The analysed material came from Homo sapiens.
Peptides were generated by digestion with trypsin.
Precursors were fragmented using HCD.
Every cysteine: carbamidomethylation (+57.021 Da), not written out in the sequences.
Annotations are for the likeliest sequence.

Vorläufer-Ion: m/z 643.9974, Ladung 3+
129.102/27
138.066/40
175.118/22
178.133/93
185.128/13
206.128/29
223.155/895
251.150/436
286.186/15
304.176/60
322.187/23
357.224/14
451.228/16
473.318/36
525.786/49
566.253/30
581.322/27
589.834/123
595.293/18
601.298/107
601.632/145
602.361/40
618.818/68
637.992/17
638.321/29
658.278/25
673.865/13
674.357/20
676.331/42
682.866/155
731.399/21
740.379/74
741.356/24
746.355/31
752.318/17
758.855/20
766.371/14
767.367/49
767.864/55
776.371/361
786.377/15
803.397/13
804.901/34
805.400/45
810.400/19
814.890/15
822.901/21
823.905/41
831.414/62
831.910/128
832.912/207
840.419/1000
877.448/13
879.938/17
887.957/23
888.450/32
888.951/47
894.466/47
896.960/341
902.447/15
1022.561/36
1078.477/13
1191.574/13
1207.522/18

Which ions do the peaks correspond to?
473.318 → y4
602.361 → y5
731.399 → y6
894.466 → y7
1022.561 → y8
589.834 → y9(2+)
682.866 → y11(2+)
740.379 → y12(2+)
804.901 → y13(2+)
840.419 → y14(2+)
896.960 → y15(2+)
251.150 → b2
322.187 → b3
451.228 → b4
566.253 → b5
752.318 → b7
129.102 → y1-H2O
286.186 → y2-NH3
357.224 → y3-NH3
581.322 → y9-NH3(2+)
673.865 → y11-H2O(2+)
674.357 → y11-NH3(2+)
831.414 → y14-H2O(2+)
831.910 → y14-NH3(2+)
887.957 → y15-H2O(2+)
888.450 → y15-NH3(2+)
304.176 → b3-H2O
223.155 → a2
637.992 → prec-H2O(3+)
638.321 → prec-NH3(3+)
185.128 → IA internal
805.400 → y13(2+)+i
888.951 → y15-NH3(2+)+i

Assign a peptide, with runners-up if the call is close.
HIAEDADRKYEEVARK (confidence 99%)